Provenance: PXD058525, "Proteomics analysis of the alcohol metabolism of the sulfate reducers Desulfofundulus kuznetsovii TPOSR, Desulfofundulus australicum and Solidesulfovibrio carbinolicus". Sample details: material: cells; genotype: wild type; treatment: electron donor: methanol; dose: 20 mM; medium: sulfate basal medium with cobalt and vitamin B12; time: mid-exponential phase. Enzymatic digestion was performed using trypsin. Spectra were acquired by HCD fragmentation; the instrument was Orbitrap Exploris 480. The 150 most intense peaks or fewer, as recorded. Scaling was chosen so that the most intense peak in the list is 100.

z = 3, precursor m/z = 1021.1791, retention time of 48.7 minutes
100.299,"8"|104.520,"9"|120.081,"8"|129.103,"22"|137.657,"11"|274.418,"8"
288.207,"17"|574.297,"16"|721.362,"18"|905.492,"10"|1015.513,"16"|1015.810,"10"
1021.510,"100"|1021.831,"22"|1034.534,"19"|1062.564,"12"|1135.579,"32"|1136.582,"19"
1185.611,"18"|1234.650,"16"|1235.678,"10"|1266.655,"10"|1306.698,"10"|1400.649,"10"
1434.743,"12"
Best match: ETTTM[Oxidation]IHGAEELAKVEAVTEALFGGGDLR [90%]
Modified residues: oxidation on M5
Chemical formula: C131H213N35O47S
Monoisotopic mass: 3060.5074 Da
Precursor error: +2.6 ppm
Bonds covered: 9 of 28
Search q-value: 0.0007
Order not shown by the fragments: E1-A13, K14-V15, E16-A17, A21-L22, G24-D27, L28-R29
Fragment annotation: 288.207 (y2) | 574.297 (y6) | 721.362 (y7) | 905.492 (y9) | 1034.534 (y10) | 1135.579 (y11) | 1234.650 (y12) | 1434.743 (y14) | 1400.649 (b13) | 1015.513 (p-NH3+++) | 120.081 (immonium F) | 1136.582 (y11 iso1)